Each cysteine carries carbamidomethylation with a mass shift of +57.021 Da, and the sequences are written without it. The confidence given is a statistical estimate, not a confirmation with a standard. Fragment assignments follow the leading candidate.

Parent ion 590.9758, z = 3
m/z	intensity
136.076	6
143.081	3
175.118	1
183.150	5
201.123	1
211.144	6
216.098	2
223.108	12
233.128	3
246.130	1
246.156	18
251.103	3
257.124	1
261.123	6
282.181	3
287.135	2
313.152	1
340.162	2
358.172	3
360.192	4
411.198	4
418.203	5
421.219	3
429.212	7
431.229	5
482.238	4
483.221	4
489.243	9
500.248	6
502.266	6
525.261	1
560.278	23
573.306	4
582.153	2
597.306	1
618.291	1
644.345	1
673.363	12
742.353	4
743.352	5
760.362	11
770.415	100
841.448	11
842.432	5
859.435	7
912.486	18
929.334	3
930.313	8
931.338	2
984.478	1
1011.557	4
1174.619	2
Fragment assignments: 175.12 is y(1) +R, 246.16 is y(2) +A, 418.20 is y(4) +GD, 489.24 is y(5) +A, 560.28 is y(6) +A, 673.36 is y(7) +L, 770.42 is y(8) +P, 841.45 is y(9) +A, 912.49 is y(10) +A, 1011.56 is y(11) +V, 1174.62 is y(12) +Y, 143.08 is b(2) +AA, 257.12 is b(3) +N, 358.17 is b(4) +T, 429.21 is b(5) +A, 500.25 is b(6) +A, 597.31 is b(7) +P, 760.36 is b(8) +Y, 859.44 is b(9) +V, 340.16 is b(4)-18, 411.20 is b(5)-18, 482.24 is b(6)-18, 483.22 is b(6)-17, 742.35 is b(8)-18, 984.48 is b(11)-17, 183.15 is int. PL-28, 211.14 is int. PL, 216.10 is int. NT, 233.13 is int. PY-28, 261.12 is int. PY, 282.18 is int. APL, 287.14 is int. ANT, 360.19 is int. PYV, 431.23 is int. APYV, 502.27 is int. PYVAA, 136.08 is immonium Y
Likeliest peptide: AANTAAPYVAAPLAAGDAR
Est. probability: 99%
Runners-up: -
Formula: C77H123N23O25; Theoretical neutral mass: 1769.9060 Da; Error: -0.3 ppm; Matched intensity: 85%; Backbone bonds with an ion: 16 of 18; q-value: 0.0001; Observed mass: 1769.906 Da; Residues whose order the peaks leave open: G16-D17

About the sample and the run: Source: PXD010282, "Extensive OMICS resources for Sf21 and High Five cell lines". The study covers Spodoptera frugiperda and Trichoplusia ni. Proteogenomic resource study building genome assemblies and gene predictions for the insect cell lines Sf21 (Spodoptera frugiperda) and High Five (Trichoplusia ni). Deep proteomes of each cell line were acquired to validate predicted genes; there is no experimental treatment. Sample conditions: strain: High Five; material: cells; extract: tryptic peptides, high pH reversed-phase prefractionated; method: MaxQuant Andromeda peak list, HCD FTMS. Protein digestion was performed with trypsin. Fragments with a clear isotope pattern were recalculated as singly charged ions.